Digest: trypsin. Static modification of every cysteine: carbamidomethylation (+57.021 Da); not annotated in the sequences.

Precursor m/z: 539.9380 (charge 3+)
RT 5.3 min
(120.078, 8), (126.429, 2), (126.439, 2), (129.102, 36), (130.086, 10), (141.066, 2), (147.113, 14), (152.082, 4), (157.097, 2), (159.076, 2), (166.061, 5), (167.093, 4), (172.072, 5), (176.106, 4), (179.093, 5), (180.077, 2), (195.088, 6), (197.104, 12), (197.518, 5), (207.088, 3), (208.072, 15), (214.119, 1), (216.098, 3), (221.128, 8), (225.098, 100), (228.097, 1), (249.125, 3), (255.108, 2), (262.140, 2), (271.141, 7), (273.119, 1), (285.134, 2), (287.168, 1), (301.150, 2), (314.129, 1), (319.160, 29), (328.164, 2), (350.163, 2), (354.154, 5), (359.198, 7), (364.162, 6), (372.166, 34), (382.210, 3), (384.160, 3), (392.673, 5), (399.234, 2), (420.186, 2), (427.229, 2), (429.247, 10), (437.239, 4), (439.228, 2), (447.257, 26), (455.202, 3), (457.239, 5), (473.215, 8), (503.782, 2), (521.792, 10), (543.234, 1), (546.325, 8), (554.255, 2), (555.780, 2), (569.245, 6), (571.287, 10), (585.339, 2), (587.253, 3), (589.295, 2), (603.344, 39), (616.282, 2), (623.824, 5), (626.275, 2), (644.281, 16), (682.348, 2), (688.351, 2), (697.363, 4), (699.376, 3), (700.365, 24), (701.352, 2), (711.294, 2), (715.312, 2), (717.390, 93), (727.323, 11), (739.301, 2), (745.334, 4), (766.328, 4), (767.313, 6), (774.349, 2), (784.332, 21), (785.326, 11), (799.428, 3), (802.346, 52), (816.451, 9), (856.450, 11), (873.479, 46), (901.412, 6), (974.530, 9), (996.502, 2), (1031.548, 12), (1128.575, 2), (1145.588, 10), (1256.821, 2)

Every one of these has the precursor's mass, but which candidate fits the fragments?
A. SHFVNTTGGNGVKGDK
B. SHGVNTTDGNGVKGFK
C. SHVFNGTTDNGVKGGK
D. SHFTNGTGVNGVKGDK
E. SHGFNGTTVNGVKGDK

The peptide is SHFTNGTGVNGVKGDK (D).

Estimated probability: 0.99
Matched peaks: 129.102 (y1-18); 130.086 (y1-17); 141.066 (internal-GT-18); 147.113 (y1); 157.097 (internal-GV); 159.076 (internal-GT); 172.072 (internal-NG); 197.104 (a2); 207.088 (b2-18); 214.119 (internal-VN); 216.098 (internal-TN); 221.128 (internal-FT-28); 225.098 (b2); 249.125 (internal-FT); 255.108 (internal-TNG-18); 262.140 (y2); 271.141 (internal-GVN); 273.119 (internal-TNG); 285.134 (internal-HF); 301.150 (y3-18); 314.129 (b6-17(2+)); 319.160 (y3); 328.164 (internal-GVNG); 354.154 (b3-18); 359.198 (y7(2+)); 364.162 (b7-18(2+)); 372.166 (b3); 392.673 (b8-18(2+)); 399.234 (internal-NGVK); 420.186 (internal-FTNG); 429.247 (y4-18); 437.239 (y9(2+)); 447.257 (y4); 455.202 (b4-18); 473.215 (b4); 546.325 (y5); 569.245 (b5-18); 585.339 (y6-18); 587.253 (b5); 603.344 (y6); 616.282 (a6); 623.824 (y13(2+)); 626.275 (b6-18); 644.281 (b6); 688.351 (y14-18(2+)); 697.363 (y14(2+)); 699.376 (y7-18); 700.365 (y7-17); 717.390 (y7); 727.323 (b7-18); 745.334 (b7); 774.349 (a8); 784.332 (b8-18); 785.326 (b8-17); 799.428 (y8-17); 802.346 (b8); 816.451 (y8); 856.450 (y9-17); 873.479 (y9); 901.412 (b9); 974.530 (y10); 1031.548 (y11); 1128.575 (y12-17); 1145.588 (y12)